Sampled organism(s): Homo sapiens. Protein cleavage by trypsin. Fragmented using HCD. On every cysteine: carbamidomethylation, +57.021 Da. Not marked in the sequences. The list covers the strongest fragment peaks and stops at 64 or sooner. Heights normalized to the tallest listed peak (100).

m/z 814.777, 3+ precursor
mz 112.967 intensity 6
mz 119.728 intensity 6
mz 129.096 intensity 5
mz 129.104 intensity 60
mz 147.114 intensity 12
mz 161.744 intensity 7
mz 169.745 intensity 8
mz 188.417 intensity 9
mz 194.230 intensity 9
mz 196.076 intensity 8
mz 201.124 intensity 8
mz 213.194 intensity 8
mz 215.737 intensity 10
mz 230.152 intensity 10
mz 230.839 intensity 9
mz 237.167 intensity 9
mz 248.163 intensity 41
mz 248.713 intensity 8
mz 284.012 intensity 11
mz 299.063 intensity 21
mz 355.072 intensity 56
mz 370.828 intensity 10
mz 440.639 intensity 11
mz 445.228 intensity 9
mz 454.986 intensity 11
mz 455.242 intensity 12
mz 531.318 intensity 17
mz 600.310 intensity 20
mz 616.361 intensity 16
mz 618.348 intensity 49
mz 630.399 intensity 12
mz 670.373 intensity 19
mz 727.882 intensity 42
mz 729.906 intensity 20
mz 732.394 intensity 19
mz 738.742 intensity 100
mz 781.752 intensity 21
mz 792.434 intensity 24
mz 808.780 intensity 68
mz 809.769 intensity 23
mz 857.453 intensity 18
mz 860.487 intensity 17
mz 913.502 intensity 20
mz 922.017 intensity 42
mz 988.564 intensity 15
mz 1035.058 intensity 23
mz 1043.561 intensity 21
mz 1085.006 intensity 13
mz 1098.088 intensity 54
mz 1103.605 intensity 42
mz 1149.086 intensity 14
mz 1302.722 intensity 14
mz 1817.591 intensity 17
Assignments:
147.114 → y1 +K
248.163 → y2 +T
531.318 → y5 +PSV
618.348 → y6 +S
860.487 → y8 +EI
988.564 → y9 +K
1103.605 → y10 +D
616.361 → y11++ +K
922.017 → y16++
1043.561 → y18++ +QD
738.742 → y19+++ +K
600.310 → b5
857.453 → b7 +KE
670.373 → b11++
727.882 → b12++ +D
1098.088 → b19++
129.104 → y1-H2O
230.152 → y2-H2O
913.502 → y16-NH3++
1035.058 → y18-NH3++
201.124 → a2
808.780 → precursor-H2O+++
Putative IDs:
1. VEKQDKEKPEKDKEISPSVTK 0.99
Modified residues: none; Molecular formula: C105H180N28O38; Matched intensity: 63%; Measured neutral mass: 2441.309 Da